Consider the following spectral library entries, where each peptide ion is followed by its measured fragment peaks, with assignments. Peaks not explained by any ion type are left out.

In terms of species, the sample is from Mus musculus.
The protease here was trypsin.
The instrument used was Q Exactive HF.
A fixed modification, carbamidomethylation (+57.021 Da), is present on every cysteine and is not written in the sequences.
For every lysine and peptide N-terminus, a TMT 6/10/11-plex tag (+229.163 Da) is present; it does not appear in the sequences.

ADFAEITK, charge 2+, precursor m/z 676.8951
120.0813 9 immonium F
201.0872 2 internal-AE
230.1707 100 cleaved tag
235.1082 2 internal-DF-CO
263.1030 3 internal-DF
273.2129 11 a1
301.2078 13 b1
334.1404 2 internal-DFA
348.1560 3 internal-FAE
376.2763 30 y1
416.2349 49 b2
463.1830 2 internal-DFAE
477.3243 20 y2
535.3087 9 a3
563.3034 15 b3
590.4089 14 y3
606.3467 5 a4
634.3411 21 b4
719.4512 7 y4
735.3892 12 a5
763.3840 38 b5
790.4893 7 y5
848.4741 3 a6
876.4681 9 b6
937.5575 6 y6
977.5151 3 b7
1052.5845 3 y7
How sure: 99%